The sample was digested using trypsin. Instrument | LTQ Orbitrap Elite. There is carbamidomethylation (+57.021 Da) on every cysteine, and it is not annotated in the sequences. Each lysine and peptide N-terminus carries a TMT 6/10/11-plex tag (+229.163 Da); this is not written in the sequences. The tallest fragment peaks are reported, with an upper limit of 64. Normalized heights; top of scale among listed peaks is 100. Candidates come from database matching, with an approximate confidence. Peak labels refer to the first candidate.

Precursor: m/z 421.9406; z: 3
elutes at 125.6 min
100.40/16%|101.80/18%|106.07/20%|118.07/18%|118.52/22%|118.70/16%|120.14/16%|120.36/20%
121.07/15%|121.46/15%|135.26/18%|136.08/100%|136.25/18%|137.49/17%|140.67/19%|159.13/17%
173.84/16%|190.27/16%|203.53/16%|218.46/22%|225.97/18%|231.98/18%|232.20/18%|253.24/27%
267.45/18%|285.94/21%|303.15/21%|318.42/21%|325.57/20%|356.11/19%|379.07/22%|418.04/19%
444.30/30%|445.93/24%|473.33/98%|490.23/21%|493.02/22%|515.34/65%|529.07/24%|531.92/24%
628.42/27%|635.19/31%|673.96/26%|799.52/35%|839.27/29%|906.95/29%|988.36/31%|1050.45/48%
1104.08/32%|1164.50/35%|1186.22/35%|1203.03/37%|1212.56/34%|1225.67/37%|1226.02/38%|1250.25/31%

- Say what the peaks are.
  136.08 = imm. Y, 444.30 = b2, 473.33 = y2, 515.34 = b3, 628.42 = b4

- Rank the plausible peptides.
  LTALYPK [probable]

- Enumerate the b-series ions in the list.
  b2, b3 and b4.

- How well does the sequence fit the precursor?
  Error in ppm: -0.3 (calculated m/z 421.9407).